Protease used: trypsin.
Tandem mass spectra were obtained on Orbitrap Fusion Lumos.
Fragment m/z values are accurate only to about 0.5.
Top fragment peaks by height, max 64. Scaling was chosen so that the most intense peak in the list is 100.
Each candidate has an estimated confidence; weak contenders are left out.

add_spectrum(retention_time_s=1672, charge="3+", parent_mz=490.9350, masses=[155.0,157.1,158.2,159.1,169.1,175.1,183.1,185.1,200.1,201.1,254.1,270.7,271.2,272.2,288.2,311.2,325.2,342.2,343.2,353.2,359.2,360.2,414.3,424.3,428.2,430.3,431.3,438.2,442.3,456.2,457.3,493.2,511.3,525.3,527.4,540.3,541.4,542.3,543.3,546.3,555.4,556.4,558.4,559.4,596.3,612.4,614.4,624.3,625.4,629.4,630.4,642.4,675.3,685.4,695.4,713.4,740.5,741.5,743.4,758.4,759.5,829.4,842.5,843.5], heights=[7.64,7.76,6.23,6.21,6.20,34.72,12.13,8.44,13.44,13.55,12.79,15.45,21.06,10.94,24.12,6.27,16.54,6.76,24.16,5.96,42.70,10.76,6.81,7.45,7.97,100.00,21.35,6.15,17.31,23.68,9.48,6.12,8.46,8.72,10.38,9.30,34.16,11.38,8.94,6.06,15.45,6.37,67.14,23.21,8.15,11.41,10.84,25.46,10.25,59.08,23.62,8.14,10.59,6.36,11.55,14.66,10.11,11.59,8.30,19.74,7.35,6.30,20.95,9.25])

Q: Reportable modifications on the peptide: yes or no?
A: Modifications to report: none.

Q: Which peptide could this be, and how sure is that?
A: VPSSALSAEAQAALR
Conf.: 99%

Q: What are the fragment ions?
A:
| m/z | ion |
|---|---|
| 430.3 | y4 |
| 558.4 | y5 |
| 629.4 | y6 |
| 359.2 | y3 |
| 175.1 | y1 |
| 541.4 | y5-NH3 |
| 624.3 | b7-H2O |
| 343.2 | a4 |
| 288.2 | y2 |
| 630.4 | y6+i |
| 559.4 | y5+i |
| 431.3 | y4+i |
| 271.2 | y2-NH3 |
| 842.5 | b9 |
| 758.4 | y7 |
| 442.3 | b5 |
| 555.4 | b6 |
| 713.4 | b8 |
| 695.4 | b8-H2O |
| 612.4 | y6-NH3 |
| 542.3 | y5-NH3+i |
| 360.2 | y3+i |
| 527.4 | a6 |
| 625.4 | b7-H2O+i |
| 540.3 | y5-H2O |
| 843.5 | b9+i |
| 642.4 | b7 |
| 157.1 | y1-H2O |
| 424.3 | b5-H2O |
| 759.5 | y7+i |
| 414.3 | a5 |
| 342.2 | y3-NH3 |
| 556.4 | b6+i |
| 829.4 | y8 |
| 169.1 | a2 |
| 353.2 | b4-H2O |

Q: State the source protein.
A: Polyprotein of EF-Ts, chloroplastic (PETs, A8J637), residues 264 to 278; it is shared, with other genes numbering 2.

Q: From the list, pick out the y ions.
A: y1, y2, y3, y4, y5, y6, y7 and y8.

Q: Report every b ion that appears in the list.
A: b5, b6, b7, b8 and b9.

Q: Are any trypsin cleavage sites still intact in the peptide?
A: There are none.